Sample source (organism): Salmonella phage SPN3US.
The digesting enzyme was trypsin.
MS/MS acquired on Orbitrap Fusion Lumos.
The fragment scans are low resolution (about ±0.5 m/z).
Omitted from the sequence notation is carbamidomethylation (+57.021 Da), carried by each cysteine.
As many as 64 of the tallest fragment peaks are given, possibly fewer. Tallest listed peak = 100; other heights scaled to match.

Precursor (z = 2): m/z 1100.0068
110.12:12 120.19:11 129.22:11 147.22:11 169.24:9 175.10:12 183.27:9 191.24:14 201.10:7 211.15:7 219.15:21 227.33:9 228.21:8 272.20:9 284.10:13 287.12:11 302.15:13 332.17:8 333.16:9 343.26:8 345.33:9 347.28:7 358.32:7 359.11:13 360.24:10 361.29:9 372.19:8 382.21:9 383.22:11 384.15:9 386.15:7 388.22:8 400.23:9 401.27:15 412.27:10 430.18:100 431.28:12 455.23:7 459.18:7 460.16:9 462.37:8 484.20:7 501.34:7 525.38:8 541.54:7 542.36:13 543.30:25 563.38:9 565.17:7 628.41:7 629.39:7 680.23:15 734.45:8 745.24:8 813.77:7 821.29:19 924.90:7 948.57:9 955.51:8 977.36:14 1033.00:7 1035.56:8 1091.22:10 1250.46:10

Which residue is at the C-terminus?
It is lysine (K).

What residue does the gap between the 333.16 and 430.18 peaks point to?
The gap equals 97.02 and corresponds to proline (P), which has a residue mass of 97.05.

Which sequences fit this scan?
AFASLNDMVSWCHHLPGEK - secure

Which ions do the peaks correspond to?
110.12 [H immonium]; 120.19 [F immonium]; 147.22 [y1]; 191.24 [a2]; 201.10 [b2-H2O]; 219.15 [b2]; 272.20 [b3-H2O]; 333.16 [y3]; 359.11 [b4-H2O]; 412.27 [y4-H2O]; 430.18 [y4]; 431.28 [y4 13C]; 462.37 [a5]; 525.38 [y5-H2O]; 543.30 [y5]; 680.23 [y6]; 955.51 [y16 2+]; 977.36 [y8]; 1091.22 [prec-H2O 2+]; 1250.46 [y10]